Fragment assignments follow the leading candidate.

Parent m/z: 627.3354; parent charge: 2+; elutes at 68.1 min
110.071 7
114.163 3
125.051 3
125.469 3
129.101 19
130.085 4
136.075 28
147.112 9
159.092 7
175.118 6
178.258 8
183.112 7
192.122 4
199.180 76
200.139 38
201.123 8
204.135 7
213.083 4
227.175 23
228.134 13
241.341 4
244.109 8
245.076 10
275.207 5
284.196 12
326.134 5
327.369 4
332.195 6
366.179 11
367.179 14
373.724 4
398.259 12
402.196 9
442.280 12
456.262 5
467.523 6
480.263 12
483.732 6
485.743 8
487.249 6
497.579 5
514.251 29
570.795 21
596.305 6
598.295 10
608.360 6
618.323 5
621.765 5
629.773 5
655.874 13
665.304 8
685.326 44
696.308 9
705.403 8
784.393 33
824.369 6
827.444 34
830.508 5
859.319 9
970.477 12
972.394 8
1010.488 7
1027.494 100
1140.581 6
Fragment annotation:
  147.112 y1
  204.135 y2
  332.195 y3
  598.295 y5
  685.326 y6
  784.393 y7
  970.477 y8
  485.743 y8^2
  1027.494 y9
  514.251 y9^2
  1140.581 y10
  570.795 y10^2
  227.175 b2
  284.196 b3
  129.101 y1-18
  130.085 y1-17
  199.180 a2
  618.323 parent-18^2
  244.109 int. GW
  456.262 int. IGWV
  110.071 H immonium
  159.092 W immonium
Putative peptide: IIGWVSHEQGK
Estimated confidence: very strong
Modified residues: none | Formula: C57H88N16O16 | Calculated mass: 1252.6564 Da | Explained intensity: 54% | Cleavages seen: 9 of 10 | Measured neutral mass: 1252.656 Da

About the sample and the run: Sample details: organism: Saccharomyces cerevisiae. The peptides come from proteins digested with trypsin. Fragmented by HCD.